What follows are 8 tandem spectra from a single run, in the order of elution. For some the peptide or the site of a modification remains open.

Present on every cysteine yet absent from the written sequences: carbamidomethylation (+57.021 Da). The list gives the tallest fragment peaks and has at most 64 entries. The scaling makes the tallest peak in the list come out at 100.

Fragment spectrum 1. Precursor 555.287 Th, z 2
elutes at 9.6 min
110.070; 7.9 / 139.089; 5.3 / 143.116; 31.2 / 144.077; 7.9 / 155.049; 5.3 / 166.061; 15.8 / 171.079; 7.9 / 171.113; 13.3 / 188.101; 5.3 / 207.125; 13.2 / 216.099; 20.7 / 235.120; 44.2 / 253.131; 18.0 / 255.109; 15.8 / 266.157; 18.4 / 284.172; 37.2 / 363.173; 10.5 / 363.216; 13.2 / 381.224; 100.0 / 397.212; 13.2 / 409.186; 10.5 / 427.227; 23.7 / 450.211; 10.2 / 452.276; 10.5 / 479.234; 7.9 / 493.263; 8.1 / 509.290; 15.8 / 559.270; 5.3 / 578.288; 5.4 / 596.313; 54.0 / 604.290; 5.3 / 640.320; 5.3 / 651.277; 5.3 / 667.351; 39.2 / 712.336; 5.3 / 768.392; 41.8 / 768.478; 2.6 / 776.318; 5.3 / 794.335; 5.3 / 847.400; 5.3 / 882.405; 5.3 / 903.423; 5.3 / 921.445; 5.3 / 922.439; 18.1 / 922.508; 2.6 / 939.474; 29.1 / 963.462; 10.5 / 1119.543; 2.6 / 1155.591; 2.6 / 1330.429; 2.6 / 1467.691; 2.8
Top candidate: GLGNTASGAPHK, 99%
Molecular formula: C46H76N16O16
Theoretical neutral mass: 1108.5625 Da
Bond coverage: 7 of 11
Observed mass: 1108.559 Da
Order not shown by the fragments: G1-L2, G3-N4, S7-A9
Identified fragments:
- 110.070: immonium H
- 143.116: a2
- 171.113: b2
- 188.101: internal-NT-CO
- 207.125: internal-PH-CO
- 216.099: internal-NT
- 235.120: internal-PH
- 284.172: y2
- 363.216: y3-H2O
- 381.224: y3
- 596.313: y6
- 667.351: y7
- 768.392: y8
- 921.445: y10-H2O
- 922.439: y10-NH3
- 963.462: b11

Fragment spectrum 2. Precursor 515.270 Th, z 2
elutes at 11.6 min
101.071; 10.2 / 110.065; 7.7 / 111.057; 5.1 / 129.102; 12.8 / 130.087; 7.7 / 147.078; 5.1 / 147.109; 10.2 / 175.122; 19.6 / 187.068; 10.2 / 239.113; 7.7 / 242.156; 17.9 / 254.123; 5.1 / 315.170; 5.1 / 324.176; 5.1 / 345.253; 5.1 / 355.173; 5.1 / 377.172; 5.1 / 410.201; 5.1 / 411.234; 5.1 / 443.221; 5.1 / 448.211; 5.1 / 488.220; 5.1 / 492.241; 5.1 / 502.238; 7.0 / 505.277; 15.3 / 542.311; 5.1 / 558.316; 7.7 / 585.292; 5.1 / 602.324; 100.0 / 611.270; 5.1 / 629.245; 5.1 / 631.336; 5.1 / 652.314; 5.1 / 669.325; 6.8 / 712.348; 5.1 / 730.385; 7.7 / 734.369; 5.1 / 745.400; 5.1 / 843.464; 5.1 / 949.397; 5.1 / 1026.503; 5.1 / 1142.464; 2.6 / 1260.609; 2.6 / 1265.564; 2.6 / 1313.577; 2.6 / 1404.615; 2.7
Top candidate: GEIQPGTTAR, 99%
Molecular formula: C42H72N14O16
Theoretical neutral mass: 1028.5251 Da
Bond coverage: 5 of 9
Observed mass: 1028.525 Da
Order not shown by the fragments: G1-E2, G6-A9
Identified fragments:
- 101.071: immonium Q
- 175.122: y1
- 187.068: b2
- 410.201: b4-H2O
- 505.277: y5
- 585.292: y6-NH3
- 602.324: y6
- 730.385: y7
- 843.464: y8

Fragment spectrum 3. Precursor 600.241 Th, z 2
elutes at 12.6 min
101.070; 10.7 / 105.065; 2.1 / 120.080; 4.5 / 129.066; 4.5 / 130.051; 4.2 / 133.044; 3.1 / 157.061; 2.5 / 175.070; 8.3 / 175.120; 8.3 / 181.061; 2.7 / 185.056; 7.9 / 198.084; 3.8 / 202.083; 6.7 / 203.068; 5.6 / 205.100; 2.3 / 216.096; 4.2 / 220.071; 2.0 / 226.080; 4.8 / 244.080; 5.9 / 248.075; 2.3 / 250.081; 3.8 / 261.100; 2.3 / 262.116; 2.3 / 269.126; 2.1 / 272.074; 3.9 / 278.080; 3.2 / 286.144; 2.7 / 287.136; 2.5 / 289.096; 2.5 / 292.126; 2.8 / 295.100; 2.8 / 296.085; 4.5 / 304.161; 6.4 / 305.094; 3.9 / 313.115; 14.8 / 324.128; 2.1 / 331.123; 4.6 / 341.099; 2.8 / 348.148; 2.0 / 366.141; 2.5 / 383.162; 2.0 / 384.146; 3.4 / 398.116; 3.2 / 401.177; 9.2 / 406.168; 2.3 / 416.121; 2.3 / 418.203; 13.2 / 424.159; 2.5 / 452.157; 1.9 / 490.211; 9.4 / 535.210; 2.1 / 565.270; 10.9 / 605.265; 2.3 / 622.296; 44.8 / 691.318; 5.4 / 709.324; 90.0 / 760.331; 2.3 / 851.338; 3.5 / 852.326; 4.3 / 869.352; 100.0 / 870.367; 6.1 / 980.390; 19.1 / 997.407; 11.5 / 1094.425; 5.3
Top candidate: DSQCSGFNER, 99%
Molecular formula: C46H70N16O20S
Theoretical neutral mass: 1198.4673 Da
Bond coverage: 8 of 9
Observed mass: 1198.467 Da
Order not shown by the fragments: D1-S2
Identified fragments:
- 101.070: immonium Q
- 120.080: immonium F
- 133.044: immonium C(cam)
- 175.070: a2
- 175.120: y1
- 185.056: b2-H2O
- 198.084: internal-SQ-H2O
- 203.068: b2
- 216.096: internal-SQ
- 261.100: internal-QC-CO
- 262.116: internal-FN
- 287.136: y2-NH3
- 289.096: internal-QC
- 292.126: internal-SGF
- 304.161: y2
- 313.115: b3-H2O
- 331.123: b3
- 401.177: y3-NH3
- 406.168: internal-SGFN
- 418.203: y3
- 452.157: internal-CSGF
- 490.211: y8-H2O(2+)
- 565.270: y4
- 605.265: y5-NH3
- 622.296: y5
- 691.318: y6-H2O
- 709.324: y6
- 851.338: y7-H2O
- 852.326: y7-NH3
- 869.352: y7
- 980.390: y8-NH3
- 997.407: y8

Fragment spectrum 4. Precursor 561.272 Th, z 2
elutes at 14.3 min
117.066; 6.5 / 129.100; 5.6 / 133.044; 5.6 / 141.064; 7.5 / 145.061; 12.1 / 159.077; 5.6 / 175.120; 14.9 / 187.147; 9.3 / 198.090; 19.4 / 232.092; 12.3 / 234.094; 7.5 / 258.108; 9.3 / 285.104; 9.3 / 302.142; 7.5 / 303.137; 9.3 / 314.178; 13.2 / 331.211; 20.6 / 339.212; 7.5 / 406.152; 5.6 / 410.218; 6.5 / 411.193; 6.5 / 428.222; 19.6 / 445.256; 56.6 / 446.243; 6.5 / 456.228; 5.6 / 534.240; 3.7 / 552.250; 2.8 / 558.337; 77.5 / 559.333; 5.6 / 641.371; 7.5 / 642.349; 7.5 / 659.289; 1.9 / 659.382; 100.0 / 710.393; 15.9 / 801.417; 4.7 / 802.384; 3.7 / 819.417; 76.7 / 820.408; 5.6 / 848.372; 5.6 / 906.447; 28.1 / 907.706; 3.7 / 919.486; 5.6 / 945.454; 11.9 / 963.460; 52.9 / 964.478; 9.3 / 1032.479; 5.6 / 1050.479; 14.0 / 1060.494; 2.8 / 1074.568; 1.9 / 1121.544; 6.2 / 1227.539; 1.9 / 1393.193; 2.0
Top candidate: ASGSCTINGVR, 99%
Molecular formula: C43H76N16O17S
Theoretical neutral mass: 1120.5295 Da
Bond coverage: 10 of 10
Observed mass: 1120.529 Da
Order not shown by the fragments: none
Identified fragments:
- 117.066: internal-SG-CO
- 133.044: immonium C(cam)
- 141.064: b2-H2O
- 145.061: internal-SG
- 159.077: b2
- 175.120: y1
- 198.090: b3-H2O
- 232.092: internal-SGS
- 314.178: y3-NH3
- 331.211: y3
- 410.218: y7(2+)
- 428.222: y4-NH3
- 445.256: y4
- 558.337: y5
- 641.371: y6-H2O
- 642.349: y6-NH3
- 659.289: b7-H2O
- 659.382: y6
- 801.417: y7-H2O
- 802.384: y7-NH3
- 819.417: y7
- 848.372: b9
- 906.447: y8
- 945.454: y9-H2O
- 963.460: y9
- 1032.479: y10-H2O
- 1050.479: y10
- 1121.544: precursor

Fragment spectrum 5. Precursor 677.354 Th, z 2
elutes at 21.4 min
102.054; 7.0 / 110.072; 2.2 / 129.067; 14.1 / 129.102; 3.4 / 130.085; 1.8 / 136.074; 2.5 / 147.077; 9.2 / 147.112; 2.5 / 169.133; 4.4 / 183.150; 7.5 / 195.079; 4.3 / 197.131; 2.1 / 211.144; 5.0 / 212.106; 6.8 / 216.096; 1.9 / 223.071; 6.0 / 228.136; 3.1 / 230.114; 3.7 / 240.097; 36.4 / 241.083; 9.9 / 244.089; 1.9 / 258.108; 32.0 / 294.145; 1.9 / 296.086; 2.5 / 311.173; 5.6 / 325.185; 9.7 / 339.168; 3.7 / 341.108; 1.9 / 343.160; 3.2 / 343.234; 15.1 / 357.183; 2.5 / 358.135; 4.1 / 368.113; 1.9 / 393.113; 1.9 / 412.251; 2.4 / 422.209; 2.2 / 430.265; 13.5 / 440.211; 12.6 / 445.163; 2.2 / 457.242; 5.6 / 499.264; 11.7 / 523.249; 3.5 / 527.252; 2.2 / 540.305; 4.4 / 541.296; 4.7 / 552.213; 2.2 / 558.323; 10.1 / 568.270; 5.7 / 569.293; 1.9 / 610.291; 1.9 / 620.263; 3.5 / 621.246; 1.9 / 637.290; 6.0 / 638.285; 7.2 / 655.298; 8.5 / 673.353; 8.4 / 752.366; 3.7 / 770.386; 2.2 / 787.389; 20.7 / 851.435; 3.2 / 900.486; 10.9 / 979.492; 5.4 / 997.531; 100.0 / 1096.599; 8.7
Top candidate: EQVPLNDQSPVK, 99%
Molecular formula: C58H96N16O21
Theoretical neutral mass: 1352.6936 Da
Bond coverage: 9 of 11
Observed mass: 1352.693 Da
Order not shown by the fragments: E1-Q2, P10-V11
Identified fragments:
- 102.054: a1
- 129.102: y1-H2O
- 130.085: y1-NH3
- 147.112: y1
- 183.150: internal-PL-CO
- 211.144: internal-PL
- 216.096: internal-QS
- 230.114: a2
- 240.097: b2-H2O
- 241.083: b2-NH3
- 258.108: b2
- 325.185: internal-QVP
- 339.168: b3-H2O
- 343.160: internal-LND
- 343.234: y3
- 358.135: internal-NDQ
- 412.251: y4-H2O
- 430.265: y4
- 440.211: internal-PLND
- 499.264: y9(2+)
- 540.305: y5-H2O
- 541.296: y5-NH3
- 558.323: y5
- 568.270: internal-PLNDQ
- 673.353: y6
- 787.389: y7
- 900.486: y8
- 997.531: y9
- 1096.599: y10

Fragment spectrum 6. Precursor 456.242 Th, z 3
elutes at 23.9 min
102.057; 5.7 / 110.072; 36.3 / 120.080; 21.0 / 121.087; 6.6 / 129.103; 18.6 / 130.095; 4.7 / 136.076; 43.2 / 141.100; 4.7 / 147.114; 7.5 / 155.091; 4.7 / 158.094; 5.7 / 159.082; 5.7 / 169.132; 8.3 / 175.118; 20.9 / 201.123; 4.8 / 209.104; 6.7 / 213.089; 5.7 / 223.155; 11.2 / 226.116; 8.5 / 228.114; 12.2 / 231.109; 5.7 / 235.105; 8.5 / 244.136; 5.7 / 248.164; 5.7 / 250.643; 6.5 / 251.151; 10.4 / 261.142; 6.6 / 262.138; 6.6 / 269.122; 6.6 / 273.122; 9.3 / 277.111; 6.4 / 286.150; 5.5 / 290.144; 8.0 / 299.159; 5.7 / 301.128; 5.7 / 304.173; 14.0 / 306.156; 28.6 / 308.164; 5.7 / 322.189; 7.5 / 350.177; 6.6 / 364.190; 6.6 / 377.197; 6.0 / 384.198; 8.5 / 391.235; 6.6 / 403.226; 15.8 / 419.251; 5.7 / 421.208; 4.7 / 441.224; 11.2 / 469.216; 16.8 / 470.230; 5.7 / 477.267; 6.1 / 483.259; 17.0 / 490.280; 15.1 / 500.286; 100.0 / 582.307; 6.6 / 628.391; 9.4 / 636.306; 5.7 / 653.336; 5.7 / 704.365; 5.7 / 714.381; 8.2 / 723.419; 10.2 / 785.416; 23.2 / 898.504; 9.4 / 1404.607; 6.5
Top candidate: YPAHIAVDPVER, 99%
Molecular formula: C62H95N17O18
Theoretical neutral mass: 1365.7041 Da
Bond coverage: 7 of 11
Observed mass: 1365.704 Da
Order not shown by the fragments: Y1-H4, V10-E11
Identified fragments:
- 110.072: immonium H
- 136.076: immonium Y
- 158.094: y1-NH3
- 175.118: y1
- 209.104: internal-AH
- 223.155: internal-HI-CO
- 250.643: y4(2+)
- 251.151: internal-HI
- 286.150: y2-H2O
- 299.159: y5-H2O(2+)
- 306.156: internal-PAH
- 308.164: y5(2+)
- 322.189: internal-AHI
- 403.226: y3
- 441.224: a4
- 469.216: b4
- 483.259: y4-NH3
- 490.280: internal-PAHIA
- 500.286: y4
- 582.307: b5
- 653.336: b6
- 714.381: y6
- 785.416: y7
- 898.504: y8

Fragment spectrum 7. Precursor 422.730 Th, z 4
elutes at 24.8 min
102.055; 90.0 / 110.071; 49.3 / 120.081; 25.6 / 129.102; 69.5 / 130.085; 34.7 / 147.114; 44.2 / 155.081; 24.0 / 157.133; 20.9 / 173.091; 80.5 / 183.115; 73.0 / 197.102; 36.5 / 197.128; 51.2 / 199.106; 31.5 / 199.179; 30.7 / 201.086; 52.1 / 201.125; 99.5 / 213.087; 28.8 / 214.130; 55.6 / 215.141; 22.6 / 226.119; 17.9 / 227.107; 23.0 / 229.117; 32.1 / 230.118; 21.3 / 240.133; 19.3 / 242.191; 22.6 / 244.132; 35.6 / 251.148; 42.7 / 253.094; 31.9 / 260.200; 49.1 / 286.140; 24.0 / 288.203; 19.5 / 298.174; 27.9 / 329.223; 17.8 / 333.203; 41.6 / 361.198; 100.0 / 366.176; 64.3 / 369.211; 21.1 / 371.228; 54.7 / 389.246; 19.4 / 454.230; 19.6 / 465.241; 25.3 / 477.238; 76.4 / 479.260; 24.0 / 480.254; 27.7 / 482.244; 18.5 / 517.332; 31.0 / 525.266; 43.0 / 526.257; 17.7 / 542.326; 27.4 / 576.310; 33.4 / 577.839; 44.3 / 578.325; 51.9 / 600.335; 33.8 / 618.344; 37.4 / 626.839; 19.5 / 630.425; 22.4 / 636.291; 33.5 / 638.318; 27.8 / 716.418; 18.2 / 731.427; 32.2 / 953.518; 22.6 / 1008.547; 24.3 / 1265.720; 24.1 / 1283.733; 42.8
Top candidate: VPAEEPVAATPLSAHAK, 60%
Observed mass: 1686.891 Da
Identified fragments:
- 102.055: immonium E
- 110.071: immonium H
- 129.102: y1-H2O
- 130.085: y1-NH3
- 147.114: y1
- 197.128: b2
- 201.125: y2-NH3
- 526.257: b5

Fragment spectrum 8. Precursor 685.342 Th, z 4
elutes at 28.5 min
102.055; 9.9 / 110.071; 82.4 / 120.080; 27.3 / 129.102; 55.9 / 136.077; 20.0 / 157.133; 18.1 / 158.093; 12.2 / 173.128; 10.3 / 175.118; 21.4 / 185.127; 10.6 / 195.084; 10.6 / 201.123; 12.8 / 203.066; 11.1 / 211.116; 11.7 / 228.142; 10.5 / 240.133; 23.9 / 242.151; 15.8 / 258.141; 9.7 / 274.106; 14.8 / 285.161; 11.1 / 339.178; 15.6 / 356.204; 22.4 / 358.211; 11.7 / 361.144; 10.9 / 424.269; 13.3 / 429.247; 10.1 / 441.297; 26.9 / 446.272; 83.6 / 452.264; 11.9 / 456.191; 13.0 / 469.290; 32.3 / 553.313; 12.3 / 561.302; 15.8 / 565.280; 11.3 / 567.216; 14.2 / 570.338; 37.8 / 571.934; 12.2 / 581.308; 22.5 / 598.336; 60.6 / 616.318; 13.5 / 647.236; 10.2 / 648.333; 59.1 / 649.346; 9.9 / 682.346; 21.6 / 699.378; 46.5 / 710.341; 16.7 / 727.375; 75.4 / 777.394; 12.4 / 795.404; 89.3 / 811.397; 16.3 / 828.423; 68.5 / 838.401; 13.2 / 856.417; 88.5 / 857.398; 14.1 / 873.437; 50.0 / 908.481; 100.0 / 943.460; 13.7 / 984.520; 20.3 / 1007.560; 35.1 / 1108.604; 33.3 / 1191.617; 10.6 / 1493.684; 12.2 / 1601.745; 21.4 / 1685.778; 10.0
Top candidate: RAQLEEEKYDSSGHTVLFSDASLR, 99%
Molecular formula: C117H184N34O42
Theoretical neutral mass: 2737.3307 Da
Bond coverage: 16 of 23
Observed mass: 2737.339 Da
Order not shown by the fragments: R1-A2, Y9-G13, A21-L23
Identified fragments:
- 102.055: immonium E
- 110.071: immonium H
- 120.080: immonium F
- 136.077: immonium Y
- 158.093: y1-NH3
- 173.128: internal-TV-CO
- 175.118: y1
- 201.123: internal-TV
- 203.066: internal-DS
- 211.116: b2-NH3
- 228.142: b2
- 242.151: internal-QL
- 274.106: internal-SDA
- 339.178: b3-NH3
- 356.204: b3
- 358.211: y3-NH3
- 429.247: y4-NH3
- 441.297: a4
- 446.272: y4
- 452.264: b4-NH3
- 469.290: b4
- 561.302: y5
- 565.280: b9-H2O(2+)
- 570.338: a5
- 581.308: b5-NH3
- 598.336: b5
- 648.333: y6
- 699.378: a6
- 710.341: b6-NH3
- 727.375: b6
- 777.394: y7-H2O
- 795.404: y7
- 828.423: a7
- 838.401: b7-H2O
- 856.417: b7
- 857.398: b15-H2O(2+)
- 908.481: y8
- 984.520: b8
- 1007.560: y9
- 1108.604: y10
- 1493.684: b13

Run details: This sample is of Oryctolagus cuniculus cuniculus origin. Proteins were digested with trypsin. Data acquired on TripleTOF 5600.